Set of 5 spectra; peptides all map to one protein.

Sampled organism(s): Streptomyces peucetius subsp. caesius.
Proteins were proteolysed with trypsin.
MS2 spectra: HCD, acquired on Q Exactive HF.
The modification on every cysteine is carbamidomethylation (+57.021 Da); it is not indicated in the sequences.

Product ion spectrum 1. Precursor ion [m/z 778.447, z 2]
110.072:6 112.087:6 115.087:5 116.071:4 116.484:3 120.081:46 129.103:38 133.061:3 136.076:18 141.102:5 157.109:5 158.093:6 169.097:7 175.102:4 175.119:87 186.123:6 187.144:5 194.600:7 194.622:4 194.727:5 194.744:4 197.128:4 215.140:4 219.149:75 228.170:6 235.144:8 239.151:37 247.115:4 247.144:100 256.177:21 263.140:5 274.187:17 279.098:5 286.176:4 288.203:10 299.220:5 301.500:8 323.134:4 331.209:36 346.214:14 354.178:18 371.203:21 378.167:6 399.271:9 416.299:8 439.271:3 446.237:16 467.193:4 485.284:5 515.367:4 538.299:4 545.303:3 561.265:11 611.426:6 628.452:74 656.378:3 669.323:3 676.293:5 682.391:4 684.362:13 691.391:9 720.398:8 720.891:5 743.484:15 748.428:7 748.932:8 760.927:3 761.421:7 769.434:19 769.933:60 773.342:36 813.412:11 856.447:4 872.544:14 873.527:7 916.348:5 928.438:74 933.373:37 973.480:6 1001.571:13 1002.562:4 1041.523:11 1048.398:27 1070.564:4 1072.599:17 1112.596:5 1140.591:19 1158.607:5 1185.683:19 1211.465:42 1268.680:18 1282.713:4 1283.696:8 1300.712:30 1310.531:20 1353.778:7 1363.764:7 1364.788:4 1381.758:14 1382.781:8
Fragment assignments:
* 175.12 = y1 +R
* 288.20 = y2 +I
* 416.30 = y3 +K
* 515.37 = y4 +V
* 628.45 = y5 +L
* 743.48 = y6 +D
* 1001.57 = y8 +EE
* 1072.60 = y9 +A
* 1185.68 = y10 +L
* 1300.71 = y11 +D
* 256.18 = b2 +VR
* 371.20 = b3 +D
* 684.36 = b6 +LAE
* 813.41 = b7 +E
* 928.44 = b8 +D
* 1041.52 = b9 +L
* 1140.59 = b10 +V
* 1268.68 = b11 +K
* 1381.76 = b12 +I
* 691.39 = b12++
* 157.11 = y1-H2O
* 158.09 = y1-NH3
* 399.27 = y3-NH3
* 611.43 = y5-NH3
* 1282.71 = y11-H2O
* 1283.70 = y11-NH3
* 720.40 = y12-NH3++
* 239.15 = b2-NH3
* 354.18 = b3-NH3
* 538.30 = b5-NH3
* 1363.76 = b12-H2O
* 656.38 = a6
* 1112.60 = a10
* 1353.78 = a12
* 769.43 = p-H2O++
* 769.93 = p-NH3++
* 228.17 = VK internal
* 112.09 = immonium R-NH3
Proposed peptides:
* VRDLAEEDLVKIR - almost certain
Probably co-isolated: VFVYDCPDDDGVR [z=2] - b2 247.14, y2 274.19, y3 331.21, b3 346.21, y4 446.24, y5 561.27, y6 676.29, y7 773.34, y8 933.37, y9 1048.40, y10 1211.47, y11 1310.53

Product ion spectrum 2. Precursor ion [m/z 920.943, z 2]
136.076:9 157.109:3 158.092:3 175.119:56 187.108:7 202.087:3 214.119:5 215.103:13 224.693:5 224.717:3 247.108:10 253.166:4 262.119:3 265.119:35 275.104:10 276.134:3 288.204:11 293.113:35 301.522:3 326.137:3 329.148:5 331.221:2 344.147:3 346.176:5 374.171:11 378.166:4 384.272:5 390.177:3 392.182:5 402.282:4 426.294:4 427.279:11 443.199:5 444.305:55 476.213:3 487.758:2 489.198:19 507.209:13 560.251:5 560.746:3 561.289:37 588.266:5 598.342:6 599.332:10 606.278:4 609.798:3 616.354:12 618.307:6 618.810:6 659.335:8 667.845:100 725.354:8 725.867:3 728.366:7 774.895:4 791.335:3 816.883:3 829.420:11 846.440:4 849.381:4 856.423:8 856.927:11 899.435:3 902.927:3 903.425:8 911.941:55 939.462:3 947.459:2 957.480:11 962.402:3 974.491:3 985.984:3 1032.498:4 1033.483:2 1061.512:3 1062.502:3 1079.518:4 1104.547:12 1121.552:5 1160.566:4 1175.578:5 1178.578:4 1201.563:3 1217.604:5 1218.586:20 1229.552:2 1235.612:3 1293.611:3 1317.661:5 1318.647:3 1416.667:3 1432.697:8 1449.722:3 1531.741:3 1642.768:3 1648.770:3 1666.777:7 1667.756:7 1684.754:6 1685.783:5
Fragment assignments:
* 175.12 = y1 +R
* 331.22 = y2 +R
* 444.31 = y3 +L
* 616.35 = y5 +GD
* 846.44 = y7 +TE
* 974.49 = y8 +Q
* 487.76 = y8++
* 561.29 = y9++ +F
* 1235.61 = y10 +N
* 618.31 = y10++
* 667.85 = y11++ +V
* 1449.72 = y12 +D
* 725.35 = y12++
* 774.90 = y13++ +V
* 856.42 = y14++ +Y
* 293.11 = b2 +EY
* 392.18 = b3 +V
* 507.21 = b4 +D
* 606.28 = b5 +V
* 1666.78 = b14
* 157.11 = y1-H2O
* 158.09 = y1-NH3
* 426.29 = y3-H2O
* 427.28 = y3-NH3
* 598.34 = y5-H2O
* 599.33 = y5-NH3
* 728.37 = y6-NH3
* 829.42 = y7-NH3
* 957.48 = y8-NH3
* 1104.55 = y9-NH3
* 1217.60 = y10-H2O
* 1218.59 = y10-NH3
* 609.80 = y10-NH3++
* 1317.66 = y11-NH3
* 659.34 = y11-NH3++
* 1432.70 = y12-NH3
* 1531.74 = y13-NH3
* 275.10 = b2-H2O
* 374.17 = b3-H2O
* 489.20 = b4-H2O
* 588.27 = b5-H2O
* 849.38 = b7-H2O
* 1648.77 = b14-H2O
* 265.12 = a2
* 911.94 = p-H2O++
* 187.11 = VD-CO internal
* 214.12 = VN internal
* 215.10 = VD internal
* 262.12 = NF internal
* 276.13 = FQ internal
* 329.15 = DVN internal
* 378.17 = YVD internal
* 390.18 = NFQ internal
* 476.21 = DVNF internal
* 136.08 = immonium Y
* 618.81 = y10++ isotope
* 856.93 = y14++ isotope
Proposed peptides:
* EYVDVNFQTEGDLRR - almost certain

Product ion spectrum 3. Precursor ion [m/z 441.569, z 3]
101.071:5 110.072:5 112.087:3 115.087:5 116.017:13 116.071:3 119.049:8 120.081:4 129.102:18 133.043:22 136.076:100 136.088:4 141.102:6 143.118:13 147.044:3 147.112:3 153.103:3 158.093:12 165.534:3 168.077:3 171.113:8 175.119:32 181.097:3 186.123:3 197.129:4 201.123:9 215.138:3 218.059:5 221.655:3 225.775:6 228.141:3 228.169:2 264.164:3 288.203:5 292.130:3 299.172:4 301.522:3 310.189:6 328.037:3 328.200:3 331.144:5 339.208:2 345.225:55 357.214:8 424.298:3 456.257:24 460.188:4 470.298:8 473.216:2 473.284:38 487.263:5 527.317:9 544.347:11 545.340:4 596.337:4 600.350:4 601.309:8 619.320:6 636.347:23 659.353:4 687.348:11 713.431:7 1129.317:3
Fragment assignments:
* 175.12 = y1 +R
* 288.20 = y2 +L
* 345.23 = y3 +G
* 473.28 = y4 +Q
* 636.35 = y5 +Y
* 228.17 = b2 +KV
* 357.21 = b3 +E
* 470.30 = b4 +I
* 527.32 = b5 +G
* 264.16 = b5++
* 687.35 = b6 +C
* 158.09 = y1-NH3
* 328.20 = y3-NH3
* 456.26 = y4-NH3
* 619.32 = y5-NH3
* 659.35 = a6
* 143.12 = IG-CO internal
* 171.11 = IG internal
* 218.06 = GC internal
* 292.13 = YQ internal
* 299.17 = QGL internal
* 331.14 = IGC internal
* 460.19 = EIGC internal
* 101.07 = immonium Q
* 112.09 = immonium R-NH3
* 133.04 = immonium C(cam)
* 136.08 = immonium Y
Proposed peptides:
* KVEIGCYQGLR - almost certain

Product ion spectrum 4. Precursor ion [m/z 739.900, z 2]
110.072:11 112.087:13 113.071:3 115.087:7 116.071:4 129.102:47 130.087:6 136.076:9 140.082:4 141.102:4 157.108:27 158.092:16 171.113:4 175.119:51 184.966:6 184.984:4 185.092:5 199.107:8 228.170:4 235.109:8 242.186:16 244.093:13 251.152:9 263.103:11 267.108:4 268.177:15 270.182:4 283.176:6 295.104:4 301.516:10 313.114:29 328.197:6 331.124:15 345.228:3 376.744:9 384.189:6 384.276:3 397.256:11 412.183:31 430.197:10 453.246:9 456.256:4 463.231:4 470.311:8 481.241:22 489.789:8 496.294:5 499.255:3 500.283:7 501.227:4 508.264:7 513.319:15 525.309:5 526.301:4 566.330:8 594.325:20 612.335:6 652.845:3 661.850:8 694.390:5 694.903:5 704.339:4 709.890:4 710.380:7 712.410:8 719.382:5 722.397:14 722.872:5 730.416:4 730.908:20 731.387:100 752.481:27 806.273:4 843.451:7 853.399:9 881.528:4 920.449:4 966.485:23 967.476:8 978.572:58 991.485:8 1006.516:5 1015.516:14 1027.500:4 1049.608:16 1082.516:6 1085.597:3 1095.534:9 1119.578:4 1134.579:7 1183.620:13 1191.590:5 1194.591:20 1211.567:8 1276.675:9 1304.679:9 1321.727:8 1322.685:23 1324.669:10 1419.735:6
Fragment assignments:
* 175.12 = y1 +R
* 345.23 = y3 +GL
* 853.40 = y7
* 966.49 = y8 +I
* 1095.53 = y9 +E
* 1194.59 = y10 +V
* 1322.69 = y11 +K
* 661.85 = y11++
* 384.28 = b3 +RKV
* 513.32 = b4 +E
* 843.45 = b7 +IGC
* 1006.52 = b8 +Y
* 1134.58 = b9 +Q
* 1191.59 = b10 +G
* 1304.68 = b11 +L
* 652.85 = b11++
* 157.11 = y1-H2O
* 158.09 = y1-NH3
* 328.20 = y3-NH3
* 456.26 = y4-NH3
* 268.18 = b2-NH3
* 496.29 = b4-NH3
* 731.39 = p-NH3++
* 112.09 = immonium R-NH3
* 136.08 = immonium Y
Proposed peptides:
* RKVEIGCYQGLR - almost certain
Probably co-isolated: DFVKAEQYPNAAK [z=2] - b2 263.10, y5 500.28, y8 920.45, y9 991.49, y10 1119.58

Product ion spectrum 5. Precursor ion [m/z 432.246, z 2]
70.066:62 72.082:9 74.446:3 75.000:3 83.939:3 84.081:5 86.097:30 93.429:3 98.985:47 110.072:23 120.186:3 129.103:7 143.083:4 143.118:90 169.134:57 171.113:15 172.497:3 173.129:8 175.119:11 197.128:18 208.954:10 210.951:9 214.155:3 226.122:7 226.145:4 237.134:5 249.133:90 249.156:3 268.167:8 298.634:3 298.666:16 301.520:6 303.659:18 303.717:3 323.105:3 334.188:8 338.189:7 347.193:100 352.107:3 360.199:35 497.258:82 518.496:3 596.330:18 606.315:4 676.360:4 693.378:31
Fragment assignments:
* 175.12 = y1 +R
* 360.20 = y3 +GQ
* 497.26 = y4 +H
* 249.13 = y4++
* 596.33 = y5 +V
* 298.67 = y5++
* 693.38 = y6 +P
* 347.19 = y6++
* 171.11 = b2 +GL
* 268.17 = b3 +P
* 676.36 = y6-NH3
* 143.12 = a2
* 169.13 = PV-CO internal
* 197.13 = PV internal
* 237.13 = VH internal
* 334.19 = PVH internal
* 70.07 = immonium P
* 72.08 = immonium V
* 86.10 = immonium L/I
* 110.07 = immonium H
Proposed peptides:
* GLPVHGQR - almost certain

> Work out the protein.
Small ribosomal subunit protein uS13 (rpsM, A0ABY6IA36).

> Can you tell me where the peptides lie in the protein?
VRDLAEEDLVKIR (45-57), EYVDVNFQTEGDLRR (58-72), RKVEIGCYQGLR (80-91), KVEIGCYQGLR (81-91), GLPVHGQR (95-102).

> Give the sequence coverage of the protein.
They cover 38% of the protein, 48 of its 126 residues.